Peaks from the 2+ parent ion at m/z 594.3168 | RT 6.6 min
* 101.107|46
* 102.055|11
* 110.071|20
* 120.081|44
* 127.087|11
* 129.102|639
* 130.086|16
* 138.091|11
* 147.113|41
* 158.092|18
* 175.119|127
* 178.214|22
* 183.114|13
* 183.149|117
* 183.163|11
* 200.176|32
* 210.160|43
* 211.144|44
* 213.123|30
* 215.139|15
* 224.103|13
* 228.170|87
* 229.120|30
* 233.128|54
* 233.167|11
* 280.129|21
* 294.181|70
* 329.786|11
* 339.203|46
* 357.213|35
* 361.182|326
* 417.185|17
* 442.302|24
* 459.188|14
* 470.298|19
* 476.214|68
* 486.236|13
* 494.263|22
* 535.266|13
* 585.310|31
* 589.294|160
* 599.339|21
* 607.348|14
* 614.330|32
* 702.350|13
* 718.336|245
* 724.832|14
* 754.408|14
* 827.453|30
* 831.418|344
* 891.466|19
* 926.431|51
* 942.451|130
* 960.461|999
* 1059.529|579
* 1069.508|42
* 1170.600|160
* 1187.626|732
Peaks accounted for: y1+ +R = 175.119; y3+ +GE = 361.182; y4+ +D = 476.214; y5+ +L = 589.294; y6+ +E = 718.336; y7+ +L = 831.418; y8+ +E = 960.461; y9+ +V = 1059.529; b2+ +KV = 228.170; b3+ +E = 357.213; b4+ +L = 470.298; b5+ +E = 599.339; b7+ +LD = 827.453; y1-NH3+ = 158.092; y4-NH3+ = 459.188; y8-H2O+ = 942.451; b2-H2O+ = 210.160; b2-NH3+ = 211.144; b3-H2O+ = 339.203; a1+ = 101.107; a2+ = 200.176; a4+ = 442.302; precursor-H2O++ = 585.310; precursor+ = 1187.626; int VE = 229.120; imm(E) = 102.055
Candidates:
  KVELELDGER (very strong)
Modified residues: none; Formula: C50H86N14O19; Matched intensity: 73%; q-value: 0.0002; Observed mass: 1186.619 Da; Stretches of unproven order: G8-E9

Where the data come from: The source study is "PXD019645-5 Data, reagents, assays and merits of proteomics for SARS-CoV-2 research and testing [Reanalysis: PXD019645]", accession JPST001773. Proteolytic enzyme: trypsin. Instrument of acquisition: Orbitrap Fusion Lumos.